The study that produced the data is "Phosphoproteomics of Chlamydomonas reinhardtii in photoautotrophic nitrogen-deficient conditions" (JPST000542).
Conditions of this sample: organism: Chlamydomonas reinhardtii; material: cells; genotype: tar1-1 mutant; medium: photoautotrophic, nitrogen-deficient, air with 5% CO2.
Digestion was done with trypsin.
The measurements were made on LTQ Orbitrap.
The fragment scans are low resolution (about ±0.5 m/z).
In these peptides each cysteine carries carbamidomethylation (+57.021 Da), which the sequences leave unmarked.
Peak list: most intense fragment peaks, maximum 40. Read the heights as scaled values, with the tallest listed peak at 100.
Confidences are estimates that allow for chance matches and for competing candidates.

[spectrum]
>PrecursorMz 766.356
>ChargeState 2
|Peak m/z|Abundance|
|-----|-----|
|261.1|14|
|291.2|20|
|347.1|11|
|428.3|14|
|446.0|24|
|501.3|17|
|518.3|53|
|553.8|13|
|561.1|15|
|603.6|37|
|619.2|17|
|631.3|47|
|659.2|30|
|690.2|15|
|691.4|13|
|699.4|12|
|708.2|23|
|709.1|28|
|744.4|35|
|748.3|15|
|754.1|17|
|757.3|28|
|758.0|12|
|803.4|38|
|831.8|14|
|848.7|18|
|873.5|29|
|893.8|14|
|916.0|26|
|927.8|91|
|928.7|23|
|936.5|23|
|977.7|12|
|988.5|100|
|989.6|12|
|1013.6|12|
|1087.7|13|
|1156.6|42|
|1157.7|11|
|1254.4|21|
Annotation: 291.2: y3+ +GSK | 518.3: y5+ +NL | 631.3: y6+ +L | 744.4: y7+ +L | 873.5: y8+ +E | 988.5: y9+ +D | 1087.7: y10+ +V | 659.2: b5+ | 501.3: y5-NH3+ | 1156.6: y11-H3PO4+ | 261.1: b2-NH3+ | 347.1: b3-H3PO4+ | 446.0: b4-H3PO4+ | 561.1: b5-H3PO4+ | 690.2: b6-H3PO4+ | 803.4: b7-H3PO4+ | 428.3: y8-H2O++ or b3-NH3+ | 757.3: parent-H2O++ | 989.6: y9+ isotope | 1157.7: y11-H3PO4+ isotope
Call: YNS[Phospho]VDELLNLGSK - confident
Molecular formula: C63H103N16O26P
Calculated mass: 1530.6967 Da
Cleavages seen: 7 of 12
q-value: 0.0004
Precursor neutral mass: 1530.697 Da
Order not shown by the fragments: Y1-S3, N9-L10, G11-K13